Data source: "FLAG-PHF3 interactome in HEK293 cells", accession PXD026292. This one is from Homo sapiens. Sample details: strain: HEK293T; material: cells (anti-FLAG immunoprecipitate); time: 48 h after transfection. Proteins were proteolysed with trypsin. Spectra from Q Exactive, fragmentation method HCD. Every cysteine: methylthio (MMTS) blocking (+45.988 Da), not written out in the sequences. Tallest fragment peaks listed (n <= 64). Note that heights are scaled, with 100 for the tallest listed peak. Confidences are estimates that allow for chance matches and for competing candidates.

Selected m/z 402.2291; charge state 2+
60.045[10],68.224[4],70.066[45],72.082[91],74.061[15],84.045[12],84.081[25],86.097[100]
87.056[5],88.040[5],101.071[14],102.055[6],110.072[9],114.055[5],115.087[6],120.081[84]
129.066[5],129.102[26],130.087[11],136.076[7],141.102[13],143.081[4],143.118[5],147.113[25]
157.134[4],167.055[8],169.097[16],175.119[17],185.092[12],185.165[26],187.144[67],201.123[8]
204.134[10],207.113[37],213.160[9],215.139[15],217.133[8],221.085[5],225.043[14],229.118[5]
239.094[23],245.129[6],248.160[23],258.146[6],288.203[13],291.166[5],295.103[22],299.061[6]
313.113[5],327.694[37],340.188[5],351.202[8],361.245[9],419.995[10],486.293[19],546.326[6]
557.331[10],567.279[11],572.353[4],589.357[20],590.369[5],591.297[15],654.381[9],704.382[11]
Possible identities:
1. VLDDLTK | 95%
Elemental formula: C35H62N8O13; Monoisotopic mass: 802.4436 Da; Mass error: +0.0 ppm; Explained intensity: 36%; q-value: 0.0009; Protein's organism: Homo sapiens; Stretches of unproven order: none
Fragment assignments: 72.08 Imm-V, 74.06 Imm-T, 84.08 Imm-K-NH3, 86.10 Imm-L/I, 88.04 Imm-D, 129.10 y1-H2O, 130.09 y1-NH3, 147.11 y1, 185.17 a2, 213.16 b2, 248.16 y2, 361.25 y3, 591.30 y5, 704.38 y6